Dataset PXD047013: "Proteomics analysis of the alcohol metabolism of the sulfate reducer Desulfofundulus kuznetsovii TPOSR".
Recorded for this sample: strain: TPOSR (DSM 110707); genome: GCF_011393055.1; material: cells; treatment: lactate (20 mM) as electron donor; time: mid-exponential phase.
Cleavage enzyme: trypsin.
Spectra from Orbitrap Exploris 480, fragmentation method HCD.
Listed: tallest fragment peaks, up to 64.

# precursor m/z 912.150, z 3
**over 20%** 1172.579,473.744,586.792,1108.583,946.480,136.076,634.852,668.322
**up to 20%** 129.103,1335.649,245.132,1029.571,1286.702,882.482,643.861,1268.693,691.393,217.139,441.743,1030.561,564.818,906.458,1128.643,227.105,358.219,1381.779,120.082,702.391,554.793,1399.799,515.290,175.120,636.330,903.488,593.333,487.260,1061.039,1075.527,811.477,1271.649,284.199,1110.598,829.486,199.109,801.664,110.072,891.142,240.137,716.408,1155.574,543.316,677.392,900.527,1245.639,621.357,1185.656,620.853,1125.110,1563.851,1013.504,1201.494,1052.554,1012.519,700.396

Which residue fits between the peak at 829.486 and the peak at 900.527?
The residue mass of alanine (A) is 71.037, which matches the gap of 71.041.

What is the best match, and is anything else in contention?
MLLEKTIAEVGTLYPEPM[Oxidation]AEAQKR
Certainty: high, 99%
Alternatives: none found

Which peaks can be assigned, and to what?
136.076 immonium Y; 175.120 y_1; 199.109 internal PE-CO; 217.139 a_2; 227.105 internal PE; 245.132 b_2; 358.219 b_3; 441.743 y_8-CH4SO++; 473.744 y_8++; 487.260 b_4; 515.290 b_9++; 554.793 y_10-CH4SO++; 564.818 b_10++; 586.792 y_10++; 593.333 b_11++; 634.852 b_12-H2O++; 636.330 y_11-CH4SO++; 643.861 b_12++; 668.322 y_11++; 691.393 b_13-H2O++; 700.396 b_13++; 702.391 y_6; 716.408 b_6; 811.477 b_7-H2O; 829.486 b_7; 882.482 y_8-CH4SO; 900.527 b_8; 906.458 prec-NH3+++; 946.480 y_8; 1029.571 b_9; 1052.554 b_19++; 1075.527 y_9; 1108.583 y_10-CH4SO; 1128.643 b_10; 1172.579 y_10; 1185.656 b_11; 1245.639 y_22++; 1268.693 b_12-H2O; 1271.649 b_23-H2O++; 1286.702 b_12; 1335.649 y_11; 1381.779 b_13-H2O; 1399.799 b_13